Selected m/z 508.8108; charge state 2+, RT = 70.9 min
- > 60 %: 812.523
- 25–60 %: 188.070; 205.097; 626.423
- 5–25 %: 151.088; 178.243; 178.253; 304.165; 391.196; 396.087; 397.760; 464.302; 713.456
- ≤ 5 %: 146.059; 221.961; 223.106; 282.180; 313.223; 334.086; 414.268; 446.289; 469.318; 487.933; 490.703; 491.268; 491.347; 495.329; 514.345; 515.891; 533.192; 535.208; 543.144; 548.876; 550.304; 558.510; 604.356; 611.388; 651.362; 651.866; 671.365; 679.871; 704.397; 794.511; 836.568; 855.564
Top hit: KLATVISVW 99%
Modifications: none
Chemical formula: C49H81N11O12
Calculated monoisotopic mass: 1015.6066 Da
Mass error: +0.4 ppm
Matched intensity: 66%
Bond coverage: 5 of 8
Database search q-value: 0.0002
Protein's organism: Homo sapiens
Measured neutral mass: 1015.607 Da
Stretches of unproven order: K1-A3, V5-I6
Identified fragments: 205.097: y1, 304.165: y2, 391.196: y3, 704.397: y6, 313.223: b3, 414.268: b4, 626.423: b6, 713.456: b7, 812.523: b8, 495.329: b5-18, 794.511: b8-18, 397.760: b8-18^2+

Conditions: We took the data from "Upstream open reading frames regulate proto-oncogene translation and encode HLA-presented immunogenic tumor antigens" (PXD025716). Biological source: Homo sapiens. Experimental condition: material: CD34-enriched hematopoietic progenitor cells from mobilized blood; clinical group: benign (no hematological malignancy); extract: HLA class I peptides (W6/32 immunoaffinity); method: nano-LC-MS/MS, Orbitrap Fusion Lumos, CID, positive. Undigested sample; no protease applied. Precursor fragmentation: CID.